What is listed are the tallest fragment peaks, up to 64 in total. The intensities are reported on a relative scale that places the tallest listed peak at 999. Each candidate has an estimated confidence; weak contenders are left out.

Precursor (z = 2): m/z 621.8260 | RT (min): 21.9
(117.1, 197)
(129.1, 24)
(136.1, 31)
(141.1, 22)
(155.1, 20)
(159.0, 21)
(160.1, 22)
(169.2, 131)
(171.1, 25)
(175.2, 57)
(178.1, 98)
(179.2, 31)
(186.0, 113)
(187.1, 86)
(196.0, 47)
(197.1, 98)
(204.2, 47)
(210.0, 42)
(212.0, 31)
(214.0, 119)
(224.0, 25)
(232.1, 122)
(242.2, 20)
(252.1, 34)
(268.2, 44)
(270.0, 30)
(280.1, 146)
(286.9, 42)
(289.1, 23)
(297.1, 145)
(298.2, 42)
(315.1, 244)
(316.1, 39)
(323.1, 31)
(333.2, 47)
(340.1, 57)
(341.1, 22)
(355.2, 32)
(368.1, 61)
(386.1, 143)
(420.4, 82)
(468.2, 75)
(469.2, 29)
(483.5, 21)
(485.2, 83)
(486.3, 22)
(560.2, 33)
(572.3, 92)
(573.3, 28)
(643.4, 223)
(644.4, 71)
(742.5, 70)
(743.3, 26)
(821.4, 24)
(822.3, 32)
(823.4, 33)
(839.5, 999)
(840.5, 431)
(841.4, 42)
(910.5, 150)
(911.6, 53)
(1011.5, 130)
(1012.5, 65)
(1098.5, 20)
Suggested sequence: [Carbamidomethyl]-SSTAPVASPNVR
Estimated confidence: 85%
Modified residues: carbamidomethylation on the N-terminus
Molecular formula: C51H87N17O19
Mass error: +0.8 ppm
Bonds covered: 9 of 11
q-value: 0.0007
Neutral mass: 1241.637 Da
Interpreted peaks:
117.1 a(1)
175.2 y(1)
204.2 a(2)
214.0 b(2)-H2O
232.1 b(2)
315.1 b(3)-H2O
333.2 b(3)
386.1 b(4)-H2O
420.4 y(8)++
468.2 y(4)-NH3
469.2 y(4)-NH3 isotope
485.2 y(4)
486.3 y(4) isotope
572.3 y(5)
573.3 y(5) isotope
643.4 y(6)
644.4 y(6) isotope
742.5 y(7)
743.3 y(7) isotope
821.4 y(8)-H2O
839.5 y(8)
840.5 y(8) isotope
910.5 y(9)
911.6 y(9) isotope
1011.5 y(10)
1012.5 y(10) isotope
1098.5 y(11)

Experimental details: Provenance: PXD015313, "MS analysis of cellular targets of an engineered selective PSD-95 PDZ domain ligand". Source species: Rattus norvegicus. The sample: strain: Sprague-Dawley; material: brain lysate pull-down; extract: streptavidin pull-down, in-gel tryptic digest. The digest was prepared with trypsin. Which instrument and fragmentation? Orbitrap Fusion Lumos and HCD. Fragments were measured at unit resolution, so match them within 0.5 m/z.